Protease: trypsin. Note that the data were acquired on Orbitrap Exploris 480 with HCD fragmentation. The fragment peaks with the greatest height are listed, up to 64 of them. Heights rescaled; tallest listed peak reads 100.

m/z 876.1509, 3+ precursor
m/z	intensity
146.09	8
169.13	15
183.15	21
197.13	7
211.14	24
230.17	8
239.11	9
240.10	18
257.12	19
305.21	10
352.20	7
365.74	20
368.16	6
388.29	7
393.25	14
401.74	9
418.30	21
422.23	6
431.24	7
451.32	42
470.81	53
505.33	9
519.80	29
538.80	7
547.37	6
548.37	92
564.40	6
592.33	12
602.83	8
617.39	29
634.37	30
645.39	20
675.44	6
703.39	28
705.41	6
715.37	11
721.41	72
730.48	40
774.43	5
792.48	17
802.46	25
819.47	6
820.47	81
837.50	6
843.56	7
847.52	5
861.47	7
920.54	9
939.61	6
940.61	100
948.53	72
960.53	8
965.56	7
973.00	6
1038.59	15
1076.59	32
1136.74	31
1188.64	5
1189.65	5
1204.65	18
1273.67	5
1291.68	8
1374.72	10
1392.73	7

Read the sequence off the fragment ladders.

Charge 3+ and m/z 876.1509 put the neutral mass of the precursor at 2625.431 Da.

y series read C-terminus first; origin at water plus a proton (19.018):
y1 451.32: +432.30 = K(+304.21)
y2 548.37: +97.05 = P
y3 715.37: +167.00 = S(+79.97)
y ion 1038.59: +323.22 = residues left unassigned
Between the last y ion and the whole peptide (MH+): 1587.85 = residues left unassigned

b-ion series, N-terminus onward, starting at 1.007 (a proton):
b1 418.30: +417.29 = L/I with the terminal +304.21
b2 505.33: +87.03 = S
b3 634.37: +129.04 = E
b4 721.41: +87.04 = S
b5 820.47: +99.06 = V
b6 948.53: +128.06 = Q
b7 1076.59: +128.06 = Q
b8 1204.65: +128.06 = Q
b9 1291.68: +87.03 = S
b10 1392.73: +101.05 = T

Joining the ladders at b 1392.73 and y 1038.59: 196.13 = a gap (could be P + V, in either order)

These steps get as far as (+304.21)-LSESVQQQST[196.13 Da][323.22 Da]S(+79.97)PK(+304.21), leaving the gaps open. L stands for leucine or isoleucine, which have the same mass.

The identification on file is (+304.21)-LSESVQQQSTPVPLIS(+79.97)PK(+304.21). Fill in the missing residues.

- PV: calculated 196.121, observed 196.13
- PLI: calculated 323.221, observed 323.22
The peptide's calculated mass is 2625.428 Da.

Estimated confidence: 0.99
Fragment annotation:
ion	m/z
internal PV-CO	169.13
internal PL-CO	183.15
internal PV	197.13
internal PL	211.14
internal QQ	257.12
cleaved tag	305.21
y4-H3PO4 2+	365.74
b1	418.30
y1	451.32
y6-H3PO4 2+	470.81
b2	505.33
y6 2+	519.80
y2	548.37
y3-H3PO4	617.39
b3	634.37
b4-H2O	703.39
y3	715.37
b4	721.41
y4-H3PO4	730.48
a5	792.48
b5-H2O	802.46
b5	820.47
y5-H3PO4	843.56
a6	920.54
y6-H3PO4	940.61
b6	948.53
y6	1038.59
b7	1076.59
y8-H3PO4	1136.74
b8	1204.65
b9-H2O	1273.67
b9	1291.68
b10-H2O	1374.72
b10	1392.73